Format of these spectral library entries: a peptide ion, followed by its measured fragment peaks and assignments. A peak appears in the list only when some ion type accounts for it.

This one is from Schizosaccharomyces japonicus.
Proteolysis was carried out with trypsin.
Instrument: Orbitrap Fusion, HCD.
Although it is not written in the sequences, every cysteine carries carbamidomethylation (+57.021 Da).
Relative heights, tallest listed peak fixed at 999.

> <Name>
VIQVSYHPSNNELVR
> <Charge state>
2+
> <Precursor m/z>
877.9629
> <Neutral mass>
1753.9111
# Mass,rel. int.,annotation
101.071,13,immonium Q
175.118,33,y1
185.165,41,a2
213.160,26,b2
301.128,23,internal-YH
315.167,17,internal-QVS
341.218,169,b3
387.273,24,y3
440.286,37,b4
509.311,47,b5-18
524.269,21,y9-18^2
527.319,52,b5
533.281,25,y9^2
658.329,108,y11^2
672.374,84,b6-18
690.386,37,b6
707.860,72,y12^2
744.397,32,y6
762.887,70,y13-18^2
763.372,140,y13-17^2
771.886,178,y13^2
799.442,97,a7
809.430,19,b7-18
827.440,241,b7
831.432,45,y7
868.953,59,precursor-18^2
869.450,115,precursor-17^2
928.484,999,y8
1065.541,365,y9
1228.607,120,y10
1315.636,183,y11
1414.694,27,y12
Probability: 99%